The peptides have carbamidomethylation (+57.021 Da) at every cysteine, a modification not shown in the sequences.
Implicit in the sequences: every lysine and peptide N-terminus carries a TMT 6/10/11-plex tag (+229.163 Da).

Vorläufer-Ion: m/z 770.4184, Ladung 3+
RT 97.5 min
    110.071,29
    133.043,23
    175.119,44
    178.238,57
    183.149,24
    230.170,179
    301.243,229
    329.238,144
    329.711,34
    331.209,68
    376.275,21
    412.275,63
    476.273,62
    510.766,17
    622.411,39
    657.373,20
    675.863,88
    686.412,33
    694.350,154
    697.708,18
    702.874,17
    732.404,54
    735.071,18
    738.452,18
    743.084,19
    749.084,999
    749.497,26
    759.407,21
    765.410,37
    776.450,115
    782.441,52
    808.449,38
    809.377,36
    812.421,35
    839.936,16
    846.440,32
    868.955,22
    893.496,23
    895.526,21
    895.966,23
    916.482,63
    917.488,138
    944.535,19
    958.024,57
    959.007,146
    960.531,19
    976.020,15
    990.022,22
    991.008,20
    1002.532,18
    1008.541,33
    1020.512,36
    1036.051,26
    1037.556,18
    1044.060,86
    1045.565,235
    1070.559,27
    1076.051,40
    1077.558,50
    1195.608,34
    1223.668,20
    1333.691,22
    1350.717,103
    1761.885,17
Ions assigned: 133.043: immonium C(cam); 175.119: y(1); 230.170: cleaved tag; 301.243: a(1); 329.238: b(1); 331.209: y(3); 412.275: b(2)-CH4SO; 476.273: b(2); 622.411: b(4)-CH4SO; 657.373: internal PSKD; 675.863: y(10)^2; 686.412: b(4); 694.350: y(6); 732.404: y(11)^2; 749.084: parent-CH4SO^3; 782.441: b(5)-CH4SO; 808.449: b(10)^2; 809.377: y(7); 812.421: y(12)^2; 846.440: b(5); 868.955: y(13)^2; 895.526: b(6)-CH4SO; 917.488: y(14)^2; 959.007: y(15)-CH4SO^2; 990.022: b(13)^2; 991.008: y(15)^2; 1333.691: y(10)-NH3; 1350.717: y(10)
Putative peptide: VM[Oxidation]PICLPSKDYAEVGR
Reliability: 99%
Molecular formula: C96[13C]8H171N23[15N]2O29S2 | Monoisotopic mass: 2308.2325 Da | Precursor error: +0.4 ppm | Intensity explained: 68% | Bond coverage: 10 of 15 | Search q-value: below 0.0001 | Species: Felis catus | Stretches of unproven order: P7-K9, Y11-E13, V14-G15

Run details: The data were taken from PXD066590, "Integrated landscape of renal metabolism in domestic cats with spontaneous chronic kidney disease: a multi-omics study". The analysed material came from Felis catus. Proteolysis: trypsin. MS used: Orbitrap Fusion Lumos.